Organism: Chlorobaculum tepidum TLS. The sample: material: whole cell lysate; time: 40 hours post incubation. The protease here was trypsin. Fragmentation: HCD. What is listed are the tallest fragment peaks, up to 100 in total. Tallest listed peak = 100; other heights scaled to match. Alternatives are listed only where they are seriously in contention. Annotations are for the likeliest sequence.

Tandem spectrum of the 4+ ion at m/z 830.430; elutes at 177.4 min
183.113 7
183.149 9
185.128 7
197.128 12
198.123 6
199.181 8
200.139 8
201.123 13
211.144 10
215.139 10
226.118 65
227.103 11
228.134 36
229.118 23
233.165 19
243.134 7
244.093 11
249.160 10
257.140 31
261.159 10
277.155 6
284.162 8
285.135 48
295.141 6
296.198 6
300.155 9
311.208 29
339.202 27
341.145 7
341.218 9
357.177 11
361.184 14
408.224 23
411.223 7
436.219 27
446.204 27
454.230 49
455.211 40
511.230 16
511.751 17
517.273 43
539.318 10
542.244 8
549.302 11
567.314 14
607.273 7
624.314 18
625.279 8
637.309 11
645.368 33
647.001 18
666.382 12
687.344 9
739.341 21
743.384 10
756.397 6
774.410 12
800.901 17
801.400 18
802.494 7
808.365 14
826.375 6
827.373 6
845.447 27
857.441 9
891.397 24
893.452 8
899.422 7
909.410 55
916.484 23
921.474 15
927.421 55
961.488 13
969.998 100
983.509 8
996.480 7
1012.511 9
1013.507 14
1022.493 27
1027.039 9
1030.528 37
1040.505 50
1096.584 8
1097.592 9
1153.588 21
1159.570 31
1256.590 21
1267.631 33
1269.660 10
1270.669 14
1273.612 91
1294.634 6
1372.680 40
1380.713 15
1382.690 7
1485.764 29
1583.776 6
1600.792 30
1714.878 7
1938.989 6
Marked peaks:
y19^2 969.998
y12 1273.612
PGA internal 226.118
b8 927.421
b8-H2O 909.410
b9 1040.505
PGAID internal 454.230
b2 285.135
y5 517.273
y13 1372.680
b8-H2O^2 455.211
y10 1030.528
LN internal 228.134
b11 1267.631
y6 645.368
a2 257.140
y11 1159.570
y15 1600.792
y14 1485.764
b9-H2O 1022.493
y8 845.447
LPGA internal 339.202
LD internal 229.118
y9 916.484
b6 739.341
b10 1153.588
y12-NH3 1256.590
b5 624.314
y15^2 M+1 801.400
y19^3 647.001
b9-H2O^2 511.751
y15^2 800.901
b4 511.230
b12 1380.713
y18^2 921.474
b7-H2O 808.365
y10-NH3 1013.507
PGAIDL internal 567.314
y3 361.184
LD-CO internal 201.123
y19-NH3^2 961.488
TI-H2O internal 197.128
y7 774.410
y12^2 637.309
NE internal 244.093
GAID internal 357.177
PE internal 227.103
y14^2 743.384
LP internal 211.144
TI internal 215.139
y10-H2O 1012.511
AID internal 300.155
y16^2 857.441
LP-CO internal 183.149
ILN internal 341.218
LN-CO internal 200.139
PELDS internal 542.244
EL internal 243.134
AI internal 185.128
a8 899.422
y15-NH3 1583.776
b7 M+1 827.373
b7 826.375
y19 1938.989
y7-H2O 756.397
Putative peptide: HFPELDSTILNLPGAIDLVNENAAEKGVADR
Assignment confidence: 0.99
Modifications: none; Molecular formula: C145H232N40O49; Explained intensity: 80%; Cleavages seen: 24 of 30; Protein's organism: Chlorobaculum tepidum; Residues the ladder does not order: H1-F2, P3-E4, G14-A15, G27-V28, A29-R31